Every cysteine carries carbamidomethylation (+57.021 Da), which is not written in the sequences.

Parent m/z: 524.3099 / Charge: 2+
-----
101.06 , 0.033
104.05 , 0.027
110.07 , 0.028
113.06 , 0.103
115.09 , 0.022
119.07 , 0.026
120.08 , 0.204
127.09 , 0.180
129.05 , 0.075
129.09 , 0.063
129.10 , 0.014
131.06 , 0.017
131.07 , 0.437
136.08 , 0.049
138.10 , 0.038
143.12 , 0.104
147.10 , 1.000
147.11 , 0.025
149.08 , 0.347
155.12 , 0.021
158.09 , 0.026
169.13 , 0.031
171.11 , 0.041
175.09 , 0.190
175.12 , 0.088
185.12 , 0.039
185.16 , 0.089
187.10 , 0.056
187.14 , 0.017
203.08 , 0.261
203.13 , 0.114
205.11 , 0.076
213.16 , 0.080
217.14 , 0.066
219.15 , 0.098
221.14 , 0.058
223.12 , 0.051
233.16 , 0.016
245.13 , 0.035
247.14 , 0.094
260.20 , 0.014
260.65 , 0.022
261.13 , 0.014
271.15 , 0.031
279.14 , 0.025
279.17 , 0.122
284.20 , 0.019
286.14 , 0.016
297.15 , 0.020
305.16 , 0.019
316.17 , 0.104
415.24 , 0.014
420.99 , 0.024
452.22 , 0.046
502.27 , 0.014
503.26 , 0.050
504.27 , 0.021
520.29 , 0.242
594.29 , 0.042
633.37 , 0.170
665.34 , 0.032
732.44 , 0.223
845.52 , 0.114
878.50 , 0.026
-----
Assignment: AMIVLPTFR
Confidence: very likely, 90%
Could also be: -
Monoisotopic mass: 1046.5947 Da
Share of listed intensity explained: 31%
Bond coverage: 5 of 8
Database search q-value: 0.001
Protein: Heterokaryon incompatibility domain-containing protein (CHLRE_05g245500v5, A0A2K3DS71)
Measured neutral mass: 1046.605 Da
Peak identities:
-----
101.06 , 0.033 (unassigned)
104.05 , 0.027 (imm. M)
110.07 , 0.028 (unassigned)
113.06 , 0.103 (unassigned)
115.09 , 0.022 (unassigned)
119.07 , 0.026 (unassigned)
120.08 , 0.204 (imm. F)
127.09 , 0.180 (unassigned)
129.05 , 0.075 (unassigned)
129.09 , 0.063 (unassigned)
129.10 , 0.014 (unassigned)
131.06 , 0.017 (unassigned)
131.07 , 0.437 (unassigned)
136.08 , 0.049 (unassigned)
138.10 , 0.038 (unassigned)
143.12 , 0.104 (unassigned)
147.10 , 1.000 (unassigned)
147.11 , 0.025 (unassigned)
149.08 , 0.347 (unassigned)
155.12 , 0.021 (unassigned)
158.09 , 0.026 (y1-NH3)
169.13 , 0.031 (unassigned)
171.11 , 0.041 (unassigned)
175.09 , 0.190 (a2)
175.12 , 0.088 (y1)
185.12 , 0.039 (unassigned)
185.16 , 0.089 (unassigned)
187.10 , 0.056 (unassigned)
187.14 , 0.017 (unassigned)
203.08 , 0.261 (b2)
203.13 , 0.114 (unassigned)
205.11 , 0.076 (unassigned)
213.16 , 0.080 (unassigned)
217.14 , 0.066 (unassigned)
219.15 , 0.098 (unassigned)
221.14 , 0.058 (unassigned)
223.12 , 0.051 (unassigned)
233.16 , 0.016 (unassigned)
245.13 , 0.035 (unassigned)
247.14 , 0.094 (unassigned)
260.20 , 0.014 (unassigned)
260.65 , 0.022 (y4^2)
261.13 , 0.014 (unassigned)
271.15 , 0.031 (unassigned)
279.14 , 0.025 (unassigned)
279.17 , 0.122 (unassigned)
284.20 , 0.019 (unassigned)
286.14 , 0.016 (unassigned)
297.15 , 0.020 (unassigned)
305.16 , 0.019 (y2-NH3)
316.17 , 0.104 (b3)
415.24 , 0.014 (b4)
420.99 , 0.024 (unassigned)
452.22 , 0.046 (unassigned)
502.27 , 0.014 (y4-H2O)
503.26 , 0.050 (y4-NH3)
504.27 , 0.021 (unassigned)
520.29 , 0.242 (y4)
594.29 , 0.042 (unassigned)
633.37 , 0.170 (y5)
665.34 , 0.032 (unassigned)
732.44 , 0.223 (y6)
845.52 , 0.114 (y7)
878.50 , 0.026 (unassigned)
-----

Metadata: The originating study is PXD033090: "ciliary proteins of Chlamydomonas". The sample is from Chlamydomonas reinhardtii. Sample conditions: strain: 21gr (CC-1690, mt+); genotype: wild type; material: cilia. Protein digestion was performed with trypsin. Data were collected with HCD fragmentation on Q Exactive HF.